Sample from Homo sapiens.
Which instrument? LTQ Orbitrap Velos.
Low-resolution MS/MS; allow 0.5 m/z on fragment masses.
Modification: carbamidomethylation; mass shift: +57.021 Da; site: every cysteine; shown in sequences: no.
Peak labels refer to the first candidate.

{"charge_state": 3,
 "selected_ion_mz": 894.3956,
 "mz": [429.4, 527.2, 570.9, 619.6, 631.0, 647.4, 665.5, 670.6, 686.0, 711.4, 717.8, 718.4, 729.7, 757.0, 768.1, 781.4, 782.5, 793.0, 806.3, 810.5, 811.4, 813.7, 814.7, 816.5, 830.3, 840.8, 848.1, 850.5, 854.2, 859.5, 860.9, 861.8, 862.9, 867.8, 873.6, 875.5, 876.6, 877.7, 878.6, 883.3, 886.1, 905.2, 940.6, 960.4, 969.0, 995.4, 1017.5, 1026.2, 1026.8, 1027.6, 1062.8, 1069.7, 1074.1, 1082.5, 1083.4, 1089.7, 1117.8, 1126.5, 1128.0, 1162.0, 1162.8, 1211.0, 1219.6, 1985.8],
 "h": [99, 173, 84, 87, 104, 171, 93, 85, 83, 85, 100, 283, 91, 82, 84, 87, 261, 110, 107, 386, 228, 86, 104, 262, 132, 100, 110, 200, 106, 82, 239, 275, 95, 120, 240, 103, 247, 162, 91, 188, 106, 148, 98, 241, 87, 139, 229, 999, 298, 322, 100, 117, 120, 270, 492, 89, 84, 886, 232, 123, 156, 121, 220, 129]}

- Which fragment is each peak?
  816.5 (y6), 717.8 (y11^2), 860.9 (y14^2), 969.0 (y16^2), 1026.2 (y17^2), 1082.5 (y18^2), 1126.5 (y19^2), 1162.0 (y20^2), 810.5 (y13^2 or b15^2)

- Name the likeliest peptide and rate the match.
  DEDASINESTGKPQM[Oxidation]VM[Oxidation]YYNQTK - 0.98

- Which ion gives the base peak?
  Identity of m/z 1026.2: y17^2 - the last 17 residues (NESTGKPQMVMYYNQTK), charge 2+.

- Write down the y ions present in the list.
  y6, y11, y14, y16, y17, y18, y19 and y20.